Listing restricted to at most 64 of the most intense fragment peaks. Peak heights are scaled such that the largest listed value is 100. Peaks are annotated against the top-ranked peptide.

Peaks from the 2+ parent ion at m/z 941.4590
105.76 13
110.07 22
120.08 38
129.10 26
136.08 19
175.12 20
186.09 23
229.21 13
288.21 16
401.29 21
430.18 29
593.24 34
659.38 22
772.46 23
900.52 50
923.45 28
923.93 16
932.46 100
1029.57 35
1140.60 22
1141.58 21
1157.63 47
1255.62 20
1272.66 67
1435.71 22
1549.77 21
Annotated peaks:
  175.12 y1
  288.21 y2
  401.29 y3
  659.38 y5
  772.46 y6
  900.52 y7
  1029.57 y8
  1157.63 y9
  1272.66 y10
  1435.71 y11
  1549.77 y12
  186.09 b2
  1140.60 y9-NH3
  1255.62 y10-NH3
  430.18 b4-NH3
  593.24 b5-NH3
  932.46 p-H2O++
  120.08 immonium F
  136.08 immonium Y
Sequence: QGFNYDQEQLEEILR
Posterior probability: 0.99
Close rivals: none
Modifications: none
Monoisotopic mass: 1880.8905 Da
Share of listed intensity explained: 82%
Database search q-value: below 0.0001
Source protein: MCE family protein (C3Y92_00100, A0A4P6HKZ5)
Order taken from the database: Q1-G2

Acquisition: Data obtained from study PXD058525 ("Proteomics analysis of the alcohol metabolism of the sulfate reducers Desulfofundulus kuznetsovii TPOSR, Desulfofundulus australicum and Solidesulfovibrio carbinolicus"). Sample conditions: material: cells; genotype: wild type; treatment: electron donor: methanol; dose: 20 mM; medium: sulfate basal medium with cobalt and vitamin B12; time: mid-exponential phase. The peptides result from digestion with trypsin. Acquisition details: instrument Orbitrap Exploris 480, fragmentation HCD.